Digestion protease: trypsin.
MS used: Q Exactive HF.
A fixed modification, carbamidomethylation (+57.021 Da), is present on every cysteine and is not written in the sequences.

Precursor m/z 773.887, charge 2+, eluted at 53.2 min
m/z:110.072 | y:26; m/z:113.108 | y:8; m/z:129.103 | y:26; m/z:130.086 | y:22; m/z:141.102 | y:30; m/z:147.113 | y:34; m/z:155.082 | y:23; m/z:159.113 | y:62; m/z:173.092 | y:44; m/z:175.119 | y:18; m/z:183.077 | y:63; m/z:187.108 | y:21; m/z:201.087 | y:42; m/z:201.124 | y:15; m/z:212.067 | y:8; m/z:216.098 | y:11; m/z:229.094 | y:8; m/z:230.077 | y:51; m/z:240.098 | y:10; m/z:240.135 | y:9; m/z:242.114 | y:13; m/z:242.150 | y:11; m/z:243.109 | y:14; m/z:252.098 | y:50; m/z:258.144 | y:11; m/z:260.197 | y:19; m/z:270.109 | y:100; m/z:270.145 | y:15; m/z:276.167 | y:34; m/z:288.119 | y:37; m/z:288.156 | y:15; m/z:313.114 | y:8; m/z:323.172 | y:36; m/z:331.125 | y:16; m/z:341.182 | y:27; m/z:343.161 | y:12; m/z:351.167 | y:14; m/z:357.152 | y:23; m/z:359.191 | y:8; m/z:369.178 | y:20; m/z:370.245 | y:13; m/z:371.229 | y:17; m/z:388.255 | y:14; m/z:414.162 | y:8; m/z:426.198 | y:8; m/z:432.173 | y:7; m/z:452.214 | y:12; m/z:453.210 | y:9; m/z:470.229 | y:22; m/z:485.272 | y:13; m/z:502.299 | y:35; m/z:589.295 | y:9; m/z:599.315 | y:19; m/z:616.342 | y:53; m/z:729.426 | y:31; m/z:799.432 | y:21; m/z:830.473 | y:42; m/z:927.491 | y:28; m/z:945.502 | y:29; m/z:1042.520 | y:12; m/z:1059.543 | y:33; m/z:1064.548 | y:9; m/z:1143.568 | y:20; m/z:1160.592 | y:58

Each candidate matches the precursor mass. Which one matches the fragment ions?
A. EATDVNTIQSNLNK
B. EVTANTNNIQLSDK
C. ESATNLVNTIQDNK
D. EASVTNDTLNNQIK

EASVTNDTLNNQIK, labeled D. Matches (b and y ions) = 2 for A, 1 for B, 2 for C and 12 for D.

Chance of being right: 99%
Fragment ions:
270.109	b3-H2O
183.077	b2-H2O
159.113	int(SV-CO)
1160.592	y10
616.342	y5
230.077	int(ND)
173.092	a2
830.473	y7
201.087	b2
288.119	b3
502.299	y4
147.113	y1
1059.543	y9
729.426	y6
945.502	y8
927.491	y8-H2O
129.103	y1-H2O
357.152	int(NNQ)
470.229	b5-H2O
130.086	y1-NH3
187.108	int(SV)
369.178	b4-H2O
1143.568	y10-NH3
260.197	y2
599.315	y5-NH3
371.229	y3-NH3
331.125	int(TND)
201.124	int(VT)
288.156	int(SVT)
270.145	int(SVT-H2O)
243.109	int(NQ)
388.255	y3
370.245	y3-H2O
485.272	y4-NH3
1042.520	y9-NH3
216.098	int(TN)
258.144	int(ASV)
242.150	int(QI)
240.135	int(ASV-H2O)
359.191	int(ASVT)
313.114	int(TND-H2O)
229.094	int(NN)
432.173	int(TNDT)